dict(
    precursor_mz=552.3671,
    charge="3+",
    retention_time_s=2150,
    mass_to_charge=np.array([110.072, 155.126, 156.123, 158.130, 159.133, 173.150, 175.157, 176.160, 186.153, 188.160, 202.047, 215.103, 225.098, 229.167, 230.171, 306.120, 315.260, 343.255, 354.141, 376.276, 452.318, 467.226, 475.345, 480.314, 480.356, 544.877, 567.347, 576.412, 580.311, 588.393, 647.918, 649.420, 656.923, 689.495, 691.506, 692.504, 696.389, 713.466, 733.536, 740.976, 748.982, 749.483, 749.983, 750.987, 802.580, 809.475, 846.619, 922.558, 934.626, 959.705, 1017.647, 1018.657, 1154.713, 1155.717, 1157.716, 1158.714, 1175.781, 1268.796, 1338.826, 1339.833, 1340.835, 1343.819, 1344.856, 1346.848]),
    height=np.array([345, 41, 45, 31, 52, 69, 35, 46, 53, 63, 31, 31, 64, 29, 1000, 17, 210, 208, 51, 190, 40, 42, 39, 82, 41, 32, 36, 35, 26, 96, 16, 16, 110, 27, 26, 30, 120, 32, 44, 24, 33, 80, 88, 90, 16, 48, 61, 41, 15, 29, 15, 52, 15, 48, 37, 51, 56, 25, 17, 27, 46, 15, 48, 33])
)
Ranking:
1) [+229.1629]-IHSEILK[+229.1629]K[+229.1629]	99%
Calculated monoisotopic mass: 1654.0750 Da; Mass error: +2.7 ppm; Intensity explained: 66%; Backbone bonds with an ion: 7 of 7; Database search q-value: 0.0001; Order taken from the database: none
Explained peaks:
m/z 110.072: imm(H)
m/z 225.098: internal-HS
m/z 230.171: whole tag
m/z 315.260: a1
m/z 343.255: b1
m/z 354.141: internal-HSE
m/z 376.276: y1
m/z 452.318: a2
m/z 467.226: internal-HSEI
m/z 480.314: b2
m/z 480.356: y4(2+)
m/z 544.877: y5(2+)
m/z 567.347: b3
m/z 588.393: y6(2+)
m/z 647.918: y7-H2O(2+)
m/z 656.923: y7(2+)
m/z 696.389: b4
m/z 733.536: y2
m/z 809.475: b5
m/z 846.619: y3
m/z 922.558: b6
m/z 959.705: y4
m/z 1175.781: y6

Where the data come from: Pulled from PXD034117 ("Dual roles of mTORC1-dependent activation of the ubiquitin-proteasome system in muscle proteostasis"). Derived from Mus musculus. Protein cleavage by trypsin. These spectra were measured on Q Exactive HF.